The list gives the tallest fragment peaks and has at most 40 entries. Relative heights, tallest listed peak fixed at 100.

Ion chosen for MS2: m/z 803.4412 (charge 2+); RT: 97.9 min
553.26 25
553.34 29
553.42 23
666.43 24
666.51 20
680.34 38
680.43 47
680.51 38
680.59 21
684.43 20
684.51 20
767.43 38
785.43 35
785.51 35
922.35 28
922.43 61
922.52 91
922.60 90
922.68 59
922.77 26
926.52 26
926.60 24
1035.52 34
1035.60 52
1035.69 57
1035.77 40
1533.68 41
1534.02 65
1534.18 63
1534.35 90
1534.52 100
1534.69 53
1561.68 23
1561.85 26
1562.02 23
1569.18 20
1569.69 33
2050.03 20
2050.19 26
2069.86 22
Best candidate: EITNLILEGQ(deam)ALYK
Posterior probability: 0.55
Neutral mass: 1604.868 Da
Peak labels:
553.34,b5-H2O
666.43,b6-H2O
680.43,y6
684.51,b6
922.52,y8
926.52,b8
1035.69,y9

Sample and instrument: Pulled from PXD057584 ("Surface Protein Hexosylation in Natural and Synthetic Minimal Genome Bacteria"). Species listed for the study: Mycoplasmoides genitalium G37 and Mycoplasma mycoides subsp. capri str. GM12. Experimental condition: strain: JCVI-Syn3A; material: membrane-enriched cell fraction; genotype: synthetic minimal genome; medium: SP4 medium with 3 mg/mL maltose; time: stationary phase; extract: trypsin/Lys-C digest, C18 cleanup. The sample was digested using trypsin. The instrument was LTQ Orbitrap Velos Pro. Fragment masses are of low resolution, good to about 0.5 m/z.